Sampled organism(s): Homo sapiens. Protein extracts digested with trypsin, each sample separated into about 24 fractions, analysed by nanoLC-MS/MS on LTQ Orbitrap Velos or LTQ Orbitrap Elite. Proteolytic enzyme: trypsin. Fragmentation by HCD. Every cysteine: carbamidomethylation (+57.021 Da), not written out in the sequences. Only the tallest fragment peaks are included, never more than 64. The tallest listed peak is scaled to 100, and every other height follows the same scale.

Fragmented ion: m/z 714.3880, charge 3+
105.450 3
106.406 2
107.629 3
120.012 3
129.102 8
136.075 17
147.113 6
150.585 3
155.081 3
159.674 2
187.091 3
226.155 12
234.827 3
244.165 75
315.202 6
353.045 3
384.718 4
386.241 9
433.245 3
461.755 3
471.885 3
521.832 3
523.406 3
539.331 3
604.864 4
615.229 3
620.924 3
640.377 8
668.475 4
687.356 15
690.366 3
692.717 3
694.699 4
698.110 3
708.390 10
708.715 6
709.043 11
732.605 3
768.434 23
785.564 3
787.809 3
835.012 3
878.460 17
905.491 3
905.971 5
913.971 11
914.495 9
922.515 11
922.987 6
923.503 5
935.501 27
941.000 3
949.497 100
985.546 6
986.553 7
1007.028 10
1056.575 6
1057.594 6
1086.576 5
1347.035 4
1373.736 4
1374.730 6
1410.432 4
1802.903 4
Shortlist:
* [+42.0106]-VRIQTQPGYANTLRDAAPK (0.99)
Mods: acetylation on the N-terminus | Precursor mass error: +1.5 ppm | Matched intensity: 72% | Cleavages seen: 11 of 18 | Protein's organism: Homo sapiens | Measured neutral mass: 2140.142 Da | Residues whose order the peaks leave open: V1-Q4, N11-D15
Annotated peaks: {"949.497": "b17++", "244.165": "y2", "768.434": "b6", "878.460": "b15++", "136.075": "immonium Y", "687.356": "y13++", "226.155": "y2-H2O", "922.515": "b8", "709.043": "precursor-NH3+++ isotope", "913.971": "b16++", "708.390": "precursor-H2O+++", "386.241": "y4", "129.102": "y1-H2O", "640.377": "b5", "986.553": "y9 isotope", "985.546": "y9", "315.202": "y3", "1374.730": "y13 isotope", "708.715": "precursor-NH3+++", "147.113": "y1", "1056.575": "y10", "384.718": "b6++", "1373.736": "y13", "155.081": "internal PG", "433.245": "b7++", "461.755": "b8++", "905.491": "b8-NH3", "941.000": "b17-NH3++", "539.331": "b4"}